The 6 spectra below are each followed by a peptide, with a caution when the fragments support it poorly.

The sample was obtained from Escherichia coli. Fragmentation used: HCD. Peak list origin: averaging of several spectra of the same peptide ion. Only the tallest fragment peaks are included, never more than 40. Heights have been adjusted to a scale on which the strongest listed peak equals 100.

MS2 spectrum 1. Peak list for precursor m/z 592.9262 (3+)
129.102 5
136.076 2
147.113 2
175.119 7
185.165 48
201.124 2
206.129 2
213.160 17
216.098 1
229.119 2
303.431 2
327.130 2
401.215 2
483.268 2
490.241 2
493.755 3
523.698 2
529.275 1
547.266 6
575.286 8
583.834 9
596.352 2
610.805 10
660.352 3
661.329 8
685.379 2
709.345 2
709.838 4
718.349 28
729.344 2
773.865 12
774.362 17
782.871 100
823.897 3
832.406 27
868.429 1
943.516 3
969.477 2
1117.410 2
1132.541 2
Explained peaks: 175.119 y1+, 490.241 y4+, 547.266 y5+, 660.352 y6+, 729.344 y13++, 523.698 b9++, 1117.410 b10+, 483.268 y5-CH4SO+, 596.352 y6-CH4SO+
Suggested sequence: M[Oxidation]GDPRDEDNALGPM[Oxidation]AR (confidence 0.90)
Calculated mass: 1775.7567 Da; Explained intensity: 8%; Cleavages seen: 6 of 15

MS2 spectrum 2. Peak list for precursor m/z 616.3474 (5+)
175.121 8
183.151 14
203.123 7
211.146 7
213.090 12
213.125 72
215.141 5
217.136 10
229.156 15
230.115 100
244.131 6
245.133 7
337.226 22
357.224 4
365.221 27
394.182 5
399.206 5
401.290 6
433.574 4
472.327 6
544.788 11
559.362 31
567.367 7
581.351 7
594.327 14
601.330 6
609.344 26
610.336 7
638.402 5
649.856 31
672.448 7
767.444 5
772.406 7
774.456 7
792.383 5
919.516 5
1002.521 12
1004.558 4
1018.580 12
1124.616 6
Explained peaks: 175.121 y1+, 544.788 y10++, 601.330 y11++, 649.856 y12++, 433.574 y12+++, 211.146 b2+, 183.151 a2+
Suggested sequence: LPLALRPGMLIGALSFEPLSGPAARPYNR (confidence 0.60)

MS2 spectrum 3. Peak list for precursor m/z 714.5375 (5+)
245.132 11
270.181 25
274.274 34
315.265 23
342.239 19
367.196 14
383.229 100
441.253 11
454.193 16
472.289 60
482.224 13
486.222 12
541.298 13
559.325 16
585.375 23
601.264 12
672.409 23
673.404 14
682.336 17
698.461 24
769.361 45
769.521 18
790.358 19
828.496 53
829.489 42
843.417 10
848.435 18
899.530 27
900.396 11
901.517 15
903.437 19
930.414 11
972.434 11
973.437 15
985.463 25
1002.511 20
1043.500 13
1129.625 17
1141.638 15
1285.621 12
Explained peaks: 367.196 y3+, 482.224 y4+, 682.336 y6+, 769.361 y7+, 900.396 y8+, 985.463 y17++, 930.414 b16++, 1285.621 b22++
Suggested sequence: LQLGGIFHMATDWEPYAEHMLEVMSSIDGYK (confidence 0.90)
Calculated mass: 3567.6513 Da; Explained intensity: 16%; Cleavages seen: 8 of 30

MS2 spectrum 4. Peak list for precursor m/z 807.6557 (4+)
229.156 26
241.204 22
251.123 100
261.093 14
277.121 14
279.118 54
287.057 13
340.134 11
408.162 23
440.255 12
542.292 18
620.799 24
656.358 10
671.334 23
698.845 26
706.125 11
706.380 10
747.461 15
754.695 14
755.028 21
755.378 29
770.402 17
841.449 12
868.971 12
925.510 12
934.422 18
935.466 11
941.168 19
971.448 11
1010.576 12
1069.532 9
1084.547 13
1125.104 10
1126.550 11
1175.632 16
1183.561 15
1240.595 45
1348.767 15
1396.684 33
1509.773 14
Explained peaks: 542.292 y4+, 671.334 y5+, 770.402 y6+, 841.449 y7+, 1069.532 y10+, 1126.550 y11+, 1183.561 y12+, 1240.595 y13+, 620.799 y13++, 1396.684 y15+, 698.845 y15++, 1509.773 y16+, 868.971 y18++, 925.510 y19++, 1010.576 y21++, 1125.104 y23++, 1175.632 y24++, 279.118 b2+, 408.162 b3+, 251.123 a2+, 261.093 int. ME, 277.121 int. FE
Suggested sequence: MFEPMELTNDAVIKVIGVGGGGGNAVEHMVR (confidence 0.99)
Calculated mass: 3226.5937 Da; Explained intensity: 65%; Cleavages seen: 17 of 30

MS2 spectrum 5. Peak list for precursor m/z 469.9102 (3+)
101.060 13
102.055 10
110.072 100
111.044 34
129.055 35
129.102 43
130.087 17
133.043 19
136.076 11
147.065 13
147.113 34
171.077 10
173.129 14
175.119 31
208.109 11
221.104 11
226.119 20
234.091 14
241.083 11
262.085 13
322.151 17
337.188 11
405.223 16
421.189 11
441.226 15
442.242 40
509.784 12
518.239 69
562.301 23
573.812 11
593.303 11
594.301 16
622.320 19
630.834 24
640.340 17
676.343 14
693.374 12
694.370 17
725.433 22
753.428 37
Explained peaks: 147.113 y1+, 421.189 y4+, 518.239 y5+, 442.242 b4+, 640.340 b6+, 753.428 b7+, 129.102 y1-H2O+, 130.087 y1-NH3+, 725.433 a7+, 405.223 int. LHPG, 110.072 immonium H, 133.043 immonium C(cam)
Suggested sequence: LRGDPTLHPGGC[Carbamidomethyl]K (confidence 0.99)
Calculated mass: 1406.7089 Da; Explained intensity: 48%; Cleavages seen: 6 of 12

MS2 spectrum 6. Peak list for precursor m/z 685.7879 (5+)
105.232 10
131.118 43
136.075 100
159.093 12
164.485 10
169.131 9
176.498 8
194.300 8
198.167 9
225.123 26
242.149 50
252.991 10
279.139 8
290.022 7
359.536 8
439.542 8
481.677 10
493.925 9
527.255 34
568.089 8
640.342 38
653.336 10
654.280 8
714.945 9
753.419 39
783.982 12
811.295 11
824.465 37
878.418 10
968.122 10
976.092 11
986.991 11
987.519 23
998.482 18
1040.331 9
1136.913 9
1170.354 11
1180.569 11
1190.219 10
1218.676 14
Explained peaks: 527.255 y5+, 640.342 y6+, 753.419 y7+, 824.465 y8+, 987.519 y9+, 242.149 b2+, 225.123 b2-NH3+, 136.075 immonium Y, 159.093 immonium W
Suggested sequence: LQSGIDAVLHVLDWVPVRLAGVVYALIGHGEK (confidence 0.60)